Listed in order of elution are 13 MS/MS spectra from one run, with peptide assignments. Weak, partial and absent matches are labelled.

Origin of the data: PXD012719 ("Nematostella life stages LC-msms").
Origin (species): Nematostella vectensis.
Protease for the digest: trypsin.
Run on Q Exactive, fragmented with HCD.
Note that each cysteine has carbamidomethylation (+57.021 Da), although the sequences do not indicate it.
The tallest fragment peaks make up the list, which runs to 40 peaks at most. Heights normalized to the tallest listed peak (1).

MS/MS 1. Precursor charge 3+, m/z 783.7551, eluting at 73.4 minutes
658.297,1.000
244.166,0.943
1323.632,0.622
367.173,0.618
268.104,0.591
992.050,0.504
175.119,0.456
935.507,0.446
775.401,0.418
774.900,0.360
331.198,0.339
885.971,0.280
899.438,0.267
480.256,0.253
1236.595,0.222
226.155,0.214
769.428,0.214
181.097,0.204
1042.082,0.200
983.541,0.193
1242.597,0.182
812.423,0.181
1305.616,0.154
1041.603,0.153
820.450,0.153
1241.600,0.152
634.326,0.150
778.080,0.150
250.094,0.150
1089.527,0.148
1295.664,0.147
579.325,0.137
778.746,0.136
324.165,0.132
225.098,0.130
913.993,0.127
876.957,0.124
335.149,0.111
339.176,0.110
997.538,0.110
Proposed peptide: (+43.01)-SHVIVMAATNRPNSVDVALRR [40%]
Assigned peaks: {"y(1)": 175.119, "y(15)^2": 820.450, "y(16)^2": 885.971, "y(17)^2": 935.507, "y(18)^2": 992.050, "b(2)": 268.104, "b(3)": 367.173, "b(4)": 480.256, "b(5)": 579.325, "y(18)-NH3^2": 983.541, "b(2)-H2O": 250.094, "a(3)": 339.176, "prec-NH3^3": 778.080}

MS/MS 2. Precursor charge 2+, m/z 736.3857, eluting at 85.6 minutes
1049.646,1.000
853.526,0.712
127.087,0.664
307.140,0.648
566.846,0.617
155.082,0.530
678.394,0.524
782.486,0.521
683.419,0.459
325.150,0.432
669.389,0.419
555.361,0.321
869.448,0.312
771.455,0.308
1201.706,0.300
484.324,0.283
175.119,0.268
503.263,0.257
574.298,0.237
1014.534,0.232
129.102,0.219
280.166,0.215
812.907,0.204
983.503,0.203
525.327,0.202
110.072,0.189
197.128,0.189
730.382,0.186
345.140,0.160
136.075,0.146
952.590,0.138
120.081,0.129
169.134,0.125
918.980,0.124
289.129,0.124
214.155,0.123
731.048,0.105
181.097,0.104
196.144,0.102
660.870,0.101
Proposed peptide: TDQINEPILLCR [55%]
Assigned peaks: {"y(1)": 175.119, "y(6)": 771.455, "y(8)": 1014.534, "b(3)": 345.140}

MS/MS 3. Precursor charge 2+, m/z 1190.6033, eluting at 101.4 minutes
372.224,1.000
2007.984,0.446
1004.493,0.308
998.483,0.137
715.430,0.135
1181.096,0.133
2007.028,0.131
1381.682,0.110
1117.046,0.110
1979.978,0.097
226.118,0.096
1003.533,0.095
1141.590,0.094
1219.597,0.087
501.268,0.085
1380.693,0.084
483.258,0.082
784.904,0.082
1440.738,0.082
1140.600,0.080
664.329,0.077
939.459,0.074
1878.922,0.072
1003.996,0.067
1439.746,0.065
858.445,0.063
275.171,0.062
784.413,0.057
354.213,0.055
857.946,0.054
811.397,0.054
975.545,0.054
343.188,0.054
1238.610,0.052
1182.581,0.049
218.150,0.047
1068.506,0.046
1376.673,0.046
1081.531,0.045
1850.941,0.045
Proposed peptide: WRYPSLSIHGIEGAFYEPGAK via the M+2 peak [99%]
Share of listed intensity explained: 62%
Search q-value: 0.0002
Assigned peaks: {"y(2)": 218.150, "y(3)": 275.171, "y(4)": 372.224, "y(5)": 501.268, "y(6)": 664.329, "y(7)": 811.397, "y(9)": 939.459, "y(10)": 1068.506, "y(12)": 1238.610, "b(2)": 343.188, "b(8)": 1003.533, "b(9)": 1140.600, "b(12)": 1439.746, "b(14)^2": 784.413, "b(15)^2": 857.946, "b(17)^2": 1003.996, "y(4)-H2O": 354.213, "y(5)-H2O": 483.258, "a(8)": 975.545, "prec-NH3^2": 1181.096, "int. PGA": 226.118, "b(15)^2+i": 858.445, "b(17)^2+i": 1004.493, "b(12)+i": 1440.738}

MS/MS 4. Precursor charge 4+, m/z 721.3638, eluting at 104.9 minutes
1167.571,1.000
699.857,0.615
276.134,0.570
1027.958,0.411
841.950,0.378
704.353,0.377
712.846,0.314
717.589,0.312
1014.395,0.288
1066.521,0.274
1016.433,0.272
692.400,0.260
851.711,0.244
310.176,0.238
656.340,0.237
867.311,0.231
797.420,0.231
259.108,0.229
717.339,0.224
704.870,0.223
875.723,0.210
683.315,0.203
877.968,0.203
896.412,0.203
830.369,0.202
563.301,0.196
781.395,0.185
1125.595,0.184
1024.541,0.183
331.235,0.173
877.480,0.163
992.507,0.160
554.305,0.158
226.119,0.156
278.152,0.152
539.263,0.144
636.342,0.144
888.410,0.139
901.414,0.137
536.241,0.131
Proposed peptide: VHCCFYFIAPTGHGLKPLDIEFMK via the M+2 peak [85%]
Share of listed intensity explained: 11%
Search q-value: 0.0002
Assigned peaks: {"y(2)": 278.152, "y(8)": 992.507, "y(15)^2": 841.950, "y(16)^2": 877.480, "b(7)": 1014.395}

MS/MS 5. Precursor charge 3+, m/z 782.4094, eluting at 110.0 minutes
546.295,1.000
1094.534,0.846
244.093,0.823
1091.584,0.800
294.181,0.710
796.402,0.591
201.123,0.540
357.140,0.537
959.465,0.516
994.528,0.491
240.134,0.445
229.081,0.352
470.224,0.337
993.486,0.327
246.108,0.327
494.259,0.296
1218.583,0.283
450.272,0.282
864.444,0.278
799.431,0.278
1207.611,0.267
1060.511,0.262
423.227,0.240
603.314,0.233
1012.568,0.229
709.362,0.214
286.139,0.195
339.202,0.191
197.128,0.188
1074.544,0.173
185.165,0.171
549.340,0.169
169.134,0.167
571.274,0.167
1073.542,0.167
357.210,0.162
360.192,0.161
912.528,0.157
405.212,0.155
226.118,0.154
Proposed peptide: EKVGTVIGIDLGTTYSCVGVFK via the M+2 peak [90%]
Share of listed intensity explained: 30%
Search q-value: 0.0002
Assigned peaks: {"y(2)": 294.181, "y(3)^2": 197.128, "y(4)": 450.272, "y(5)": 549.340, "y(7)": 796.402, "y(8)": 959.465, "y(9)": 1060.511, "y(11)": 1218.583, "b(3)": 357.210, "b(10)": 1012.568, "b(2)-H2O": 240.134, "b(3)-H2O": 339.202, "int. GID": 286.139}

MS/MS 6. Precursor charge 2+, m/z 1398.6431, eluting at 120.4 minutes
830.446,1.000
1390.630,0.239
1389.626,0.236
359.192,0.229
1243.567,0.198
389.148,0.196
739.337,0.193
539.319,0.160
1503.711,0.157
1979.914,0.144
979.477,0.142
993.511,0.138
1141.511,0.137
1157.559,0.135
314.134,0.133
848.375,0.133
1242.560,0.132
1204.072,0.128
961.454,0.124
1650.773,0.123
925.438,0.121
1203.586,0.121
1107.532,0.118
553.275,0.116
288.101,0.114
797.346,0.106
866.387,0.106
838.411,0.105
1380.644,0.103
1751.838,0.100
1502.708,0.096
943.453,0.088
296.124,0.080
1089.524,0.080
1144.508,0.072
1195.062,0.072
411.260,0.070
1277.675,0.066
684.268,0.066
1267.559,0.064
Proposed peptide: MEPLDTQNNTFLFTSESVGEGHPDK via the M+3 peak [90%]
Share of listed intensity explained: 35%
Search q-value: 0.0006
Assigned peaks: {"y(3)": 359.192, "y(5)": 553.275, "y(7)": 739.337, "y(8)": 838.411, "y(9)": 925.438, "y(11)": 1141.511, "y(12)": 1242.560, "y(13)": 1389.626, "y(14)": 1502.708, "b(7)-H2O": 797.346, "y(12)+i": 1243.567, "y(13)+i": 1390.630, "y(14)+i": 1503.711}

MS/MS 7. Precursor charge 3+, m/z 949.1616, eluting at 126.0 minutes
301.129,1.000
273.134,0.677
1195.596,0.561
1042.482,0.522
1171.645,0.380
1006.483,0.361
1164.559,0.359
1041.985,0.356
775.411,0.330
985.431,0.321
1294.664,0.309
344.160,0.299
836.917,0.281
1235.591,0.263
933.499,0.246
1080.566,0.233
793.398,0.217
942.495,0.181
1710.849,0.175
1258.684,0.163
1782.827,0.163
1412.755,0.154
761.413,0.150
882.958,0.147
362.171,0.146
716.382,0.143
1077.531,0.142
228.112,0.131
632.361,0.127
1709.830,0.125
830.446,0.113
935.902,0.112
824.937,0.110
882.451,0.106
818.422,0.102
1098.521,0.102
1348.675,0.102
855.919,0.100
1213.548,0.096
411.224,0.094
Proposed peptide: ERGFLINLIDSPGHVDFSSEVTAALR via the M+2 peak [90%]
Share of listed intensity explained: 39%
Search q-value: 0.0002
Assigned peaks: {"y(9)": 933.499, "y(10)": 1080.566, "y(11)": 1195.596, "y(12)": 1294.664, "y(15)^2": 793.398, "y(16)^2": 836.917, "b(7)": 830.446, "b(10)": 1171.645, "b(11)": 1258.684, "b(13)": 1412.755, "b(14)^2": 775.411, "b(15)^2": 824.937, "b(16)^2": 882.451, "b(20)-H2O^2": 1098.521, "prec-H2O^3": 942.495, "int. VDF": 362.171, "b(16)^2+i": 882.958}

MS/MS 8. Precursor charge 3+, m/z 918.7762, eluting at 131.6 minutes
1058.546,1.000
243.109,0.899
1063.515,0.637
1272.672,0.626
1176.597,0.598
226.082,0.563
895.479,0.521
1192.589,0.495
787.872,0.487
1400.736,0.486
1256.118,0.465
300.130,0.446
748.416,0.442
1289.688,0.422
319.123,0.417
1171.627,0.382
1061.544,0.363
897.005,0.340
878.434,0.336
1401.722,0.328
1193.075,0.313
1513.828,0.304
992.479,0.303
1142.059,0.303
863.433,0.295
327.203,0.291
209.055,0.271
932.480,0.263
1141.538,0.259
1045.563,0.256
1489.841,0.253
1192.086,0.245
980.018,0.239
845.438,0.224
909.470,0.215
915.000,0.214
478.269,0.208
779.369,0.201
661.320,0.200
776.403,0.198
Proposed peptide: NQGATCYMNSLLQTLYFTCALRK via the M+1 peak [99%]
Share of listed intensity explained: 49%
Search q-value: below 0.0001
Assigned peaks: {"y(6)": 748.416, "y(7)": 895.479, "y(8)": 1058.546, "y(9)": 1171.627, "y(10)": 1272.672, "y(11)": 1400.736, "y(12)": 1513.828, "y(16)^2": 980.018, "y(17)^2": 1061.544, "y(19)^2": 1192.086, "y(21)^2": 1256.118, "b(2)": 243.109, "b(3)": 300.130, "b(2)-NH3": 226.082, "y(19)^2+i": 1192.589}

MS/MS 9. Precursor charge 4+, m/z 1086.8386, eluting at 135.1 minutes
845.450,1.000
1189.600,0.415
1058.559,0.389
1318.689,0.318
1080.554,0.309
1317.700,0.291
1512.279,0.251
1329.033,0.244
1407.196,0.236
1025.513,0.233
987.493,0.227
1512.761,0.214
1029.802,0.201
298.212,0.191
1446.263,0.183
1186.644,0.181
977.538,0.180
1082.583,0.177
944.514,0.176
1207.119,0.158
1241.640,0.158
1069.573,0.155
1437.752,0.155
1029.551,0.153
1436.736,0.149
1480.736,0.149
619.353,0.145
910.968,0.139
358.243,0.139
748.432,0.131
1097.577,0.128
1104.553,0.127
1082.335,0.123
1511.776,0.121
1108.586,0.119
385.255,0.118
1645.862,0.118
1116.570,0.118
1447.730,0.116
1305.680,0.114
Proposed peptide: TKKPLSVELGPGIMGSIFDGIQRPLKDINEMTQSIYIPR via the M+2 peak [90%]
Share of listed intensity explained: 43%
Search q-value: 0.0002
Assigned peaks: {"y(3)": 385.255, "y(6)": 748.432, "y(8)": 977.538, "y(9)": 1108.586, "y(15)^2": 910.968, "y(20)^2": 1186.644, "y(22)^2": 1317.700, "y(25)^2": 1446.263, "y(26)^2": 1511.776, "y(36)^3": 1329.033, "b(3)": 358.243, "b(18)^3": 619.353, "y(12)-NH3": 1447.730, "y(14)-H2O^2": 845.450, "y(25)-NH3^2": 1437.752, "y(26)^2+i": 1512.279}

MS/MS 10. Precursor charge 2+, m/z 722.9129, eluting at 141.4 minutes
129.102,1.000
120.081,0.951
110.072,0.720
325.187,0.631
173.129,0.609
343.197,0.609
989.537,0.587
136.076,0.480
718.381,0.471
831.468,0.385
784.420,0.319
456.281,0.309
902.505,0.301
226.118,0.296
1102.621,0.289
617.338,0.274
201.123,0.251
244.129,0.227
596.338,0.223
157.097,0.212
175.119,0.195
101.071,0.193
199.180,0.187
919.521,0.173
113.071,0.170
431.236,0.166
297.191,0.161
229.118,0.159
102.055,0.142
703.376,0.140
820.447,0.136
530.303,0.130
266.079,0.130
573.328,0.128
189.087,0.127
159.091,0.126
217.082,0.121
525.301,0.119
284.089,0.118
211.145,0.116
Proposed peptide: (+43.01)-LSVLSAITSVQQR [90%]
Share of listed intensity explained: 63%
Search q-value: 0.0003
Assigned peaks: {"y(1)": 175.119, "y(3)": 431.236, "y(4)": 530.303, "y(5)": 617.338, "y(6)": 718.381, "y(7)": 831.468, "y(8)": 902.505, "y(9)": 989.537, "y(10)": 1102.621, "b(1)": 157.097, "b(2)": 244.129, "b(3)": 343.197, "b(4)": 456.281, "b(2)-H2O": 226.118, "b(3)-H2O": 325.187, "b(5)-H2O": 525.301, "b(6)-H2O": 596.338, "a(1)": 129.102, "int. LS-CO": 173.129, "int. TS": 189.087, "int. LS": 201.123, "immonium Q": 101.071}

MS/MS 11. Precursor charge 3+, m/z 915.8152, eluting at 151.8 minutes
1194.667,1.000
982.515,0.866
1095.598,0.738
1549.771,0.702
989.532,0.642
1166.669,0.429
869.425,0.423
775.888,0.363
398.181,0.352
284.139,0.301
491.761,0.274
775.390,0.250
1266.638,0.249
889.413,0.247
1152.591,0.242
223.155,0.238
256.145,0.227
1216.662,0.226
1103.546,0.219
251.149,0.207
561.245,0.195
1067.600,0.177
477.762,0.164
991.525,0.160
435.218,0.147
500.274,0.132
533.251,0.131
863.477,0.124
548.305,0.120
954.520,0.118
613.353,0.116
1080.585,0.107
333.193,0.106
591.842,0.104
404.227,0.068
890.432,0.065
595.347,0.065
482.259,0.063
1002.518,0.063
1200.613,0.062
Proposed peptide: REPIGVCGLIVPWNYPLMMLAWK via the M+2 peak [90%]
Share of listed intensity explained: 76%
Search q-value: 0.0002
Assigned peaks: {"y(2)": 333.193, "y(3)": 404.227, "y(8)": 989.532, "y(9)": 1152.591, "y(10)": 1266.638, "y(12)": 1549.771, "y(12)^2": 775.390, "b(8)": 869.425, "b(8)^2": 435.218, "b(9)": 982.515, "b(9)^2": 491.761, "b(10)": 1095.598, "b(10)^2": 548.305, "b(11)": 1194.667, "a(9)": 954.520, "a(10)": 1067.600, "a(11)": 1166.669, "int. PW-CO": 256.145, "int. PW": 284.139, "int. PWN": 398.181, "int. PWNY": 561.245, "y(12)^2+i": 775.888}

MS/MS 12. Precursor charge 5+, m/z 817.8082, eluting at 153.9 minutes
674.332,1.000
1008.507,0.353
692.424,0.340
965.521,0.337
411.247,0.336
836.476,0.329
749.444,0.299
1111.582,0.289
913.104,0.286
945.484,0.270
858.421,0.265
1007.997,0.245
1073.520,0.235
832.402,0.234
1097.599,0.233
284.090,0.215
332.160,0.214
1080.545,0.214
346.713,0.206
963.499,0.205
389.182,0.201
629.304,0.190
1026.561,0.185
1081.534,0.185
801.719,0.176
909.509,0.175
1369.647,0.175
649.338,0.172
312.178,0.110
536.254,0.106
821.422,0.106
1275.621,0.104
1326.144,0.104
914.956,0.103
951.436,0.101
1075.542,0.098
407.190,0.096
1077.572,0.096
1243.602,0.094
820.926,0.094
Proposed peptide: YSVWIGGSILASLSTFQQ(+0.98)MWISKQEYDESGPAIVHR [50%]; alternatively YSVWIGGSILASLSTFQ(+0.98)QMWISKQEYDESGPAIVHR [45%]
The site of the modification is ambiguous.
Assigned peaks (best match): {"y(2)": 312.178, "y(3)": 411.247, "y(6)": 692.424, "y(6)^2": 346.713, "y(7)": 749.444, "y(8)": 836.476, "y(9)": 965.521, "y(10)": 1080.545, "y(11)": 1243.602, "y(15)^2": 858.421, "y(16)^2": 914.956, "y(17)^2": 1007.997, "y(18)^2": 1073.520, "y(20)^3": 801.719, "y(21)^2": 1275.621, "y(22)^2": 1326.144, "y(23)^2": 1369.647, "b(4)": 536.254, "b(5)": 649.338, "b(9)": 963.499, "b(3)-H2O": 332.160, "b(8)-H2O": 832.402, "b(9)-H2O": 945.484, "y(17)^2+i": 1008.507}

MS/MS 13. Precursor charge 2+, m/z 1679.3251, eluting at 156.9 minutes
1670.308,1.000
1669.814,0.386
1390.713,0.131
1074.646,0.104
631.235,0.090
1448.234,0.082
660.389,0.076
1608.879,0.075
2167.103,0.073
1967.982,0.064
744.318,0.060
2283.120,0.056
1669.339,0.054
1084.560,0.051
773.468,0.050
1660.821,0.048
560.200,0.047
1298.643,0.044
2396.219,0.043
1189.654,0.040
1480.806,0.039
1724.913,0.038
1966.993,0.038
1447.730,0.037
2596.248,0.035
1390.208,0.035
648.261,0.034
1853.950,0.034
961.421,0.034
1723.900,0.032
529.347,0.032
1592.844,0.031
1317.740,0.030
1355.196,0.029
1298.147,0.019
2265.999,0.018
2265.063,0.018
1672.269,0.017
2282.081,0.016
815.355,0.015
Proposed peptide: KAFDDAIAELDSLN(+0.98)EDQYKDSTLIMQLLR via the M+1 peak [85%]
Share of listed intensity explained: 78%
Assigned peaks: {"y(4)": 529.347, "y(5)": 660.389, "y(6)": 773.468, "y(9)": 1074.646, "y(10)": 1189.654, "y(11)": 1317.740, "y(12)": 1480.806, "y(13)": 1608.879, "y(14)": 1723.900, "y(16)": 1967.982, "y(18)^2": 1084.560, "y(19)": 2283.120, "y(20)": 2396.219, "y(22)": 2596.248, "y(22)^2": 1298.643, "y(23)^2": 1355.196, "y(24)^2": 1390.713, "y(25)^2": 1448.234, "b(20)-H2O": 2265.063, "b(20)-NH3": 2265.999, "prec-H2O^2": 1669.814, "prec-NH3^2": 1670.308, "y(14)+i": 1724.913}